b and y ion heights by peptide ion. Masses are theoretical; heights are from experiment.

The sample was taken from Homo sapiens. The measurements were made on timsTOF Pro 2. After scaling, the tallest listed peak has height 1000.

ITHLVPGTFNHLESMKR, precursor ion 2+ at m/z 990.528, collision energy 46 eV
352.198[1000] = b3
465.282[451] = b4
564.350[667] = b5
718.425[431] = b7
1262.631[392] = y10
1416.705[745] = y12
1459.769[98] = b13
1515.774[598] = y13
1628.858[98] = y14

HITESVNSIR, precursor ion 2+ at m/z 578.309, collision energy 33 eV
251.150[194] = b2
352.198[46] = b3
375.235[152] = y3
481.241[277] = b4
489.278[396] = y4
588.346[217] = y5
675.378[378] = y6
804.421[277] = y7
868.416[106] = b8
905.469[1000] = y8
1018.553[442] = y9

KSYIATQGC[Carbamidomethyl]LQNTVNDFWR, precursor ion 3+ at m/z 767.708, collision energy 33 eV
361.198[94] = y2
369.172[530] = y5^2
418.706[231] = y6^2
425.227[1000] = b8^2
469.230[205] = y7^2
492.282[812] = b4
505.242[299] = b9^2
508.267[402] = y3
563.319[470] = b5
590.281[231] = y9^2
623.294[94] = y4
625.814[205] = b11^2
664.366[573] = b6
682.835[667] = b12^2
733.359[342] = b13^2
737.337[949] = y5
792.425[188] = b7
819.378[85] = y13^2
836.405[427] = y6
849.446[103] = b8
937.453[496] = y7
961.963[658] = y16^2
1009.477[85] = b9
1051.496[222] = y8
1122.561[94] = b10
1179.554[487] = y9
1250.620[222] = b11
1292.638[214] = y10
1509.690[85] = y12

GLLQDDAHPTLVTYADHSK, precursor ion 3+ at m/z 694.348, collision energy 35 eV
284.197[116] = b3
371.204[640] = y3
411.193[337] = y7^2
486.231[593] = y4
557.268[814] = y5
616.320[1000] = y11^2
681.357[314] = b13^2
720.331[663] = y6
720.367[779] = y13^2
821.379[233] = y7
835.394[477] = y15^2
850.405[116] = b8
899.424[942] = y16^2
920.447[477] = y8
947.458[814] = b9
955.966[582] = y17^2
1033.531[453] = y9
1048.506[372] = b10
1134.579[116] = y10
1231.632[954] = y11
1368.691[116] = y12
1439.728[128] = y13

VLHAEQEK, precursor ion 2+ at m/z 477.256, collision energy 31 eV
276.155[200] = y2
350.219[527] = b3
421.256[909] = b4
533.257[1000] = y4
550.298[218] = b5
604.294[964] = y5
741.353[982] = y6
854.437[200] = y7

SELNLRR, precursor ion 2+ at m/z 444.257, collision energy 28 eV
217.082[1000] = b2
330.166[819] = b3
331.220[335] = y2
444.209[400] = b4
444.304[135] = y3
557.293[439] = b5
558.347[793] = y4
671.431[478] = y5
713.394[536] = b6
800.474[65] = y6

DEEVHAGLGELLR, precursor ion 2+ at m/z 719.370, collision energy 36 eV
374.119[422] = b3
401.287[953] = y3
530.330[328] = y4
587.351[344] = y5
610.247[719] = b5
681.284[797] = b6
738.305[1000] = b7
757.457[609] = y7
828.494[844] = y8
851.389[328] = b8
965.553[625] = y9
1064.621[359] = y10
1150.537[172] = b11
1193.664[828] = y11

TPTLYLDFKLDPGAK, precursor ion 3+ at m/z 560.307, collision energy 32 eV
372.224[1000] = y4
413.239[252] = b4
600.335[177] = y6
728.430[395] = y7
875.499[197] = y8